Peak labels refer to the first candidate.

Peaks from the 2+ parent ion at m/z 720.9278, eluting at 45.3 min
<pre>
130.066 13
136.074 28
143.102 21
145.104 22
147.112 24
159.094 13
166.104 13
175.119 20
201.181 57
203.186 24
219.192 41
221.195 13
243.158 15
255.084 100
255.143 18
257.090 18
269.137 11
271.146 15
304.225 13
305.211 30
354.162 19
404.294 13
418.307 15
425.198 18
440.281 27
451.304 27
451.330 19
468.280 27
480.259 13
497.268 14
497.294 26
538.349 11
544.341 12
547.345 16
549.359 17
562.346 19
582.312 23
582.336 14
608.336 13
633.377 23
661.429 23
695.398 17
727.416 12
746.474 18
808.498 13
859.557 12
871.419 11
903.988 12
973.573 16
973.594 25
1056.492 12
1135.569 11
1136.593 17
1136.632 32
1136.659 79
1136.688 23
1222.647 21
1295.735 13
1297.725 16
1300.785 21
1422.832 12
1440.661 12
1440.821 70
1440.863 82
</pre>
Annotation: y1 = 175.119; y5 = 633.377; y7 = 859.557; y8 = 973.573; b1 = 468.280; b2 = 582.312; b3 = 695.398; b4 = 808.498; y2-NH3 = 255.143; a1 = 440.281; p = 1440.863; Imm-Y = 136.074; intact tag = 305.211
Leading candidate: (itraq8)-YNIITFLPR
Estimated probability: 0.99
Chemical formula: C62[13C]7H109N16[15N]O16
Precursor mass error: -2.3 ppm
Bond coverage: 5 of 8
Source protein: Phospholipid-transporting ATPase (ATP8A1, A0ABI7YZ71)
Residues: 59-67
Organism: Felis catus
Observed mass: 1439.841 Da
Residues the ladder does not order: T5-P8

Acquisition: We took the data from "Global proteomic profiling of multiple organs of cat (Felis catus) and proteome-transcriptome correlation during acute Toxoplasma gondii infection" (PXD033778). Sample from Felis catus. Proteolysis: trypsin. Instrument | TripleTOF 5600.